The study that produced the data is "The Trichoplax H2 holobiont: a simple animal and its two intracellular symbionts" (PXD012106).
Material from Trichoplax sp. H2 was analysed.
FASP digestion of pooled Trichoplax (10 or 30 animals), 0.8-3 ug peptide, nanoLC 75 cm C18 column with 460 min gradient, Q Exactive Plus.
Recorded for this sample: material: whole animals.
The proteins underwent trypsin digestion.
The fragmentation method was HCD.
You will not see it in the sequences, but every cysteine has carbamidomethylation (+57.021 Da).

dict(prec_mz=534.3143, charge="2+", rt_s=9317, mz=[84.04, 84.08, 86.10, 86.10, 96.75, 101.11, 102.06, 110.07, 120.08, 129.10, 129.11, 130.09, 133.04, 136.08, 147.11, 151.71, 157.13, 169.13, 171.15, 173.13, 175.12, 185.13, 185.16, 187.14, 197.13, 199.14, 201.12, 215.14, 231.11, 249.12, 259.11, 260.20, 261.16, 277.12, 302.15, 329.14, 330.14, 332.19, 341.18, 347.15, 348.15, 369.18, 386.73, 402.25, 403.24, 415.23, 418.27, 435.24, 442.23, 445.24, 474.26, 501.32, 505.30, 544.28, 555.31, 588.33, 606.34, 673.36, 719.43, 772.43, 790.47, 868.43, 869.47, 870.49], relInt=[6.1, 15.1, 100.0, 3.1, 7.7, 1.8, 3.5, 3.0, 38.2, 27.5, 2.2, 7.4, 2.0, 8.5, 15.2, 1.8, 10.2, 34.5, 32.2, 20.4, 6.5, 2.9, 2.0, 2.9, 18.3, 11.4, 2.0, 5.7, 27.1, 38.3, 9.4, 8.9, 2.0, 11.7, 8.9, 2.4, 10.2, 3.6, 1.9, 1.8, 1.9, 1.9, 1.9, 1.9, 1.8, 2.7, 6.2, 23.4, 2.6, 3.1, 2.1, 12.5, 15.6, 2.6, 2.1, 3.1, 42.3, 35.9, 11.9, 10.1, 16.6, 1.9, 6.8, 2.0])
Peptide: VVPVGDVGLGR 99%
Elemental formula: C47H82N14O14 | Monoisotopic mass: 1066.6135 Da | Precursor error: +0.5 ppm | Matched intensity: 34% | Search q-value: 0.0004 | Order taken from the database: G5-D6, G8-G10
Identified fragments:
86.10,imm L/I
171.15,a2
175.12,y1
199.14,b2
329.14,int GDVG
369.18,int PVGD
402.25,y4
435.24,y9++
501.32,y5
673.36,y7
772.43,y8
869.47,y9
Likely also present: EFALTSGTIK, 2+, precursor 533.79. Ions: y1 147.11, y2 260.20, b2 277.12, b3 348.15, y4 418.27, y5 505.30, y6 606.34, y7 719.43, y8 790.47